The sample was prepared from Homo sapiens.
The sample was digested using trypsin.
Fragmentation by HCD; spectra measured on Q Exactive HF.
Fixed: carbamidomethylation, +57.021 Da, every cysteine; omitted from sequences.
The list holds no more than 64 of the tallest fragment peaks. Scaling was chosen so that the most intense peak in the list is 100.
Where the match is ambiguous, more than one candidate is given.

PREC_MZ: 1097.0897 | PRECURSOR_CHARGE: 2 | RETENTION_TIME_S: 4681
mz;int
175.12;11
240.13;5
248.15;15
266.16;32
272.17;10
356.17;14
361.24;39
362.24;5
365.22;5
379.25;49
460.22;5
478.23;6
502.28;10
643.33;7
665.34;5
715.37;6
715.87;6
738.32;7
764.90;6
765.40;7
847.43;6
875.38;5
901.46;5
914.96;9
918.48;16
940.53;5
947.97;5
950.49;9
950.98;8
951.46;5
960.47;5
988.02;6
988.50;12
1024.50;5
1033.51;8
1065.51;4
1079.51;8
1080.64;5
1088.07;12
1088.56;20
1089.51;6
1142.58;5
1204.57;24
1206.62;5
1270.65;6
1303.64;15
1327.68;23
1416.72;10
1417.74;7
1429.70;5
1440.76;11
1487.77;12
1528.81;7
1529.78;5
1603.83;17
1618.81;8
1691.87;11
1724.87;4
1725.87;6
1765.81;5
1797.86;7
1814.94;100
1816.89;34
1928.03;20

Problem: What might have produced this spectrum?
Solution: HKIPVMALVGNDAGWTQISR
ID confidence: 0.99

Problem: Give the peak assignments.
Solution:
y1: 175.12
y8: 918.48
y9: 1033.51
y11: 1204.57
y12: 1303.64
y13: 1416.72
y14: 1487.77
y15: 1618.81
y17: 1814.94
y18: 1928.03
b2: 266.16
b3: 379.25
y8-17: 901.46
b2-18: 248.15
b3-18: 361.24
parent-18^2: 1088.07

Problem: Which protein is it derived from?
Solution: 2-hydroxyacyl-CoA lyase 2 (ILVBL, A1L0T0), residues 537 to 556.

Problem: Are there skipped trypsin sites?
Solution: 1 found, after K2.